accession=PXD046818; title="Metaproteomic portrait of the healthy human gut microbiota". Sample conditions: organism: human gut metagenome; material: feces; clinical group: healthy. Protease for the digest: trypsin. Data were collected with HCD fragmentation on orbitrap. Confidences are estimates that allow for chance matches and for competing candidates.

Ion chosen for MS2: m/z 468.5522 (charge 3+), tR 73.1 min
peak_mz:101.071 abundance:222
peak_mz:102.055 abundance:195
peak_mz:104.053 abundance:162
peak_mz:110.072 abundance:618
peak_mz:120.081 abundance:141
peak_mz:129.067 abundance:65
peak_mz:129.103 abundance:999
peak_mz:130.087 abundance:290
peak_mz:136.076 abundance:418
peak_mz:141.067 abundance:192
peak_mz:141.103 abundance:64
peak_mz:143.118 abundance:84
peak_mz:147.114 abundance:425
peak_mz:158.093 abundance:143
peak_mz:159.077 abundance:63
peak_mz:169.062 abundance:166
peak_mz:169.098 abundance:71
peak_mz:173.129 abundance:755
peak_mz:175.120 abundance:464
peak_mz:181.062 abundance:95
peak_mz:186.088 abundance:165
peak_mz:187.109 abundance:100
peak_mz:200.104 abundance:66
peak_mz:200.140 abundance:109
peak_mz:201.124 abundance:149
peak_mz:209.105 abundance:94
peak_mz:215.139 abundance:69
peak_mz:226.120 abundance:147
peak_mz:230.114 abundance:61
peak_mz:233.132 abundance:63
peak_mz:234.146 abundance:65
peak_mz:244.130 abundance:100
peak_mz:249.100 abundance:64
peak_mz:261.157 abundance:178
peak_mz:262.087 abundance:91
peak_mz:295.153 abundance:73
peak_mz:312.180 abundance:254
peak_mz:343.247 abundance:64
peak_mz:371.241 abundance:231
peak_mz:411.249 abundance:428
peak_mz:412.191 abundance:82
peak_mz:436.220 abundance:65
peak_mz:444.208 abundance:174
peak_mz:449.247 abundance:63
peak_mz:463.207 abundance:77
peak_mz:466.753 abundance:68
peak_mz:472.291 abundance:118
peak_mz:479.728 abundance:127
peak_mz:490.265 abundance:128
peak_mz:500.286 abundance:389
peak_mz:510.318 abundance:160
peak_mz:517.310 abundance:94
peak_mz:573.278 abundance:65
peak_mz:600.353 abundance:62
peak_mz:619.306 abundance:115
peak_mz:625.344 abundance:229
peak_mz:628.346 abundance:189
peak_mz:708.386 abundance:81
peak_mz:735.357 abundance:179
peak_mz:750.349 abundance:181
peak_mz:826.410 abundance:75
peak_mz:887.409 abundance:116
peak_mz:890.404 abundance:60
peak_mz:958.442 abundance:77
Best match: ANM[Oxidation]LAHMETQNK
Chance of being right: 99%
Alternative assignments: none close
PTMs: oxidation on M3
Formula: C56H94N18O20S2
Share of listed intensity explained: 41%
Cleavages seen: 8 of 11
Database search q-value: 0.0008
Precursor neutral mass: 1402.635 Da
Assignments: 101.071 = immonium Q; 102.055 = immonium E; 104.053 = immonium M; 110.072 = immonium H; 129.103 = y1-H2O+; 130.087 = y1-NH3+; 147.114 = y1+; 158.093 = a2+; 169.062 = b2-NH3+; 186.088 = b2+; 244.130 = y2-NH3+; 261.157 = y2+; 444.208 = y7++; 479.728 = y8++; 490.265 = y4+; 619.306 = y5+; 750.349 = y6+; 887.409 = y7+; 958.442 = y8+